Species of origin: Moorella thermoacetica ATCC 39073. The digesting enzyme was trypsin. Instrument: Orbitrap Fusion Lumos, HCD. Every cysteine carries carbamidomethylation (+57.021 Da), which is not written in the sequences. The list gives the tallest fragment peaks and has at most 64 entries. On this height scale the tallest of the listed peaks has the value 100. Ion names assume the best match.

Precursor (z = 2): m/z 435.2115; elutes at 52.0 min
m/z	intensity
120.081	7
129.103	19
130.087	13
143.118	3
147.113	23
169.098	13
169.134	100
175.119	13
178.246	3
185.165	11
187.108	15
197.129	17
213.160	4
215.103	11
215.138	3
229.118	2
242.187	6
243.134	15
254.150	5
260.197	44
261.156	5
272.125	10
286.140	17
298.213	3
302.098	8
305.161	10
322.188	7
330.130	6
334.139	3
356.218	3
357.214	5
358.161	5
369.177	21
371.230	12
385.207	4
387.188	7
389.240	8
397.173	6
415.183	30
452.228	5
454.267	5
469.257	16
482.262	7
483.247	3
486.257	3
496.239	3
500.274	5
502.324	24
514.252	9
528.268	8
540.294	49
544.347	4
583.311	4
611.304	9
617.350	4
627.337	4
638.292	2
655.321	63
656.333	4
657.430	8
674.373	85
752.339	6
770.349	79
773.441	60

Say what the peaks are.
mz,ion
120.081,F immonium
175.119,y1
187.108,a2
215.103,b2
302.098,internal DDA
305.161,y2-NH3
322.188,y2
330.130,b3
334.139,internal DAF
452.228,y3-NH3
469.257,y3
540.294,y4
638.292,y5-NH3
655.321,y5
752.339,y6-H2O
770.349,y6

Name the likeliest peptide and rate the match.
VDDAFFR (confidence 0.99)

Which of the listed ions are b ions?
b2 and b3.